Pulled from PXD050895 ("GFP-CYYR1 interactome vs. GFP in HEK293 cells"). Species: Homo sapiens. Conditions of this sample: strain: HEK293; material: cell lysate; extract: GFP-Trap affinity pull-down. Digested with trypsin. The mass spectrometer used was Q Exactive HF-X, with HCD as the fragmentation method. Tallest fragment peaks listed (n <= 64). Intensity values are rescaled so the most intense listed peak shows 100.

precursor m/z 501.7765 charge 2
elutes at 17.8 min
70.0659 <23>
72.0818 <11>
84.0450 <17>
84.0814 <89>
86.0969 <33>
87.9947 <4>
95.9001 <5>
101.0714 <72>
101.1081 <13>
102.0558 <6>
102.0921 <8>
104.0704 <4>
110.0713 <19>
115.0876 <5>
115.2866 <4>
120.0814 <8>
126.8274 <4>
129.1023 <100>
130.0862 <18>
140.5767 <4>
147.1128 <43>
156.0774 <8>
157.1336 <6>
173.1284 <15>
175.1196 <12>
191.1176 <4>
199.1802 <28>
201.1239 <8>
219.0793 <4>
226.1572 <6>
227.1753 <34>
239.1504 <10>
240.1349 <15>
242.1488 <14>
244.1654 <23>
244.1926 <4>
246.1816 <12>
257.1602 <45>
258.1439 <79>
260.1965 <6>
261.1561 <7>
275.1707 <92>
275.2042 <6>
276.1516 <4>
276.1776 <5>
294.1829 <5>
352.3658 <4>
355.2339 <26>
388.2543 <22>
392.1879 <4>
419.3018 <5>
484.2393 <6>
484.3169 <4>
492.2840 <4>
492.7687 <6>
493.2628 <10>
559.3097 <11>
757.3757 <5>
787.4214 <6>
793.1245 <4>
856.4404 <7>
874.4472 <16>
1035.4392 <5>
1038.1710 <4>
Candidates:
#1 KSVEPSEVK - confident, 99%
Backbone bonds with an ion: 5 of 8 | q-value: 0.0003 | Protein: Serine/Arginine-related protein 53 (RSRC1, Q96IZ7) | Position in protein: 253-261 | Order taken from the database: V3-E4, P5-E7
Assignments: 70.07 P immonium | 72.08 V immonium | 84.05 E-H2O immonium | 84.08 K-NH3 immonium | 101.11 a(1)+ | 102.06 E immonium | 129.10 y(1)-H2O+ | 130.09 y(1)-NH3+ | 147.11 y(1)+ | 246.18 y(2)+ | 492.77 prec-H2O++ | 493.26 prec-NH3++ | 559.31 y(5)+ | 757.38 b(7)+ | 787.42 y(7)+ | 856.44 b(8)+ | 874.45 y(8)+